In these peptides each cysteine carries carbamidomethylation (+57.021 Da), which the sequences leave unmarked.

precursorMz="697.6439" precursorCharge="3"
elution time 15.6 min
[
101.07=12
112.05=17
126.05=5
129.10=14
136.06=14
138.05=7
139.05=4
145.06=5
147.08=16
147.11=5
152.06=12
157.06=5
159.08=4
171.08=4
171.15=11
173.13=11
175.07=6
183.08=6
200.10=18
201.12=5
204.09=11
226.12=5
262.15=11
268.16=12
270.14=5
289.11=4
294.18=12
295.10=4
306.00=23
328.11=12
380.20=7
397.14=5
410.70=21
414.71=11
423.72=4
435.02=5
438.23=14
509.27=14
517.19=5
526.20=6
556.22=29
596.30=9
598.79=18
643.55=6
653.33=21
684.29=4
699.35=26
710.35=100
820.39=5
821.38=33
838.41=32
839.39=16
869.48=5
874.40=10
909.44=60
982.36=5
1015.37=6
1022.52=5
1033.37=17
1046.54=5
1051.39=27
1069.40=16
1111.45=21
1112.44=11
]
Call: SSGGGSSGSSSGSSIAQGGSAGSFK [very strong, 99%]
Chemical formula: C81H131N27O38
Calculated mass: 2089.9148 Da
Matched intensity: 58%
Backbone bonds with an ion: 14 of 24
Protein: Corneodesmosin (CDSN, Q15517)
Precursor neutral mass: 2089.910 Da
Order taken from the database: G5-G12, G22-S23
Fragment matches:
m/z 101.07: immonium Q
m/z 129.10: y1-H2O
m/z 145.06: int. SG
m/z 147.08: a2
m/z 147.11: y1
m/z 157.06: b2-H2O
m/z 159.08: int. SA
m/z 173.13: int. SI-CO
m/z 175.07: b2
m/z 200.10: int. AQ
m/z 201.12: int. SI
m/z 289.11: b4
m/z 294.18: y2
m/z 410.70: y9-H2O²⁺
m/z 438.23: y4
m/z 509.27: y5
m/z 596.30: y6
m/z 598.79: y13²⁺
m/z 653.33: y7
m/z 710.35: y8
m/z 820.39: y9-H2O
m/z 821.38: y9-NH3
m/z 838.41: y9
m/z 909.44: y10
m/z 982.36: b13
m/z 1022.52: y11
m/z 1051.39: b14-H2O
m/z 1069.40: b14

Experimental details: Biological source: Homo sapiens. The peptides result from digestion with trypsin. Fragmentation used: HCD.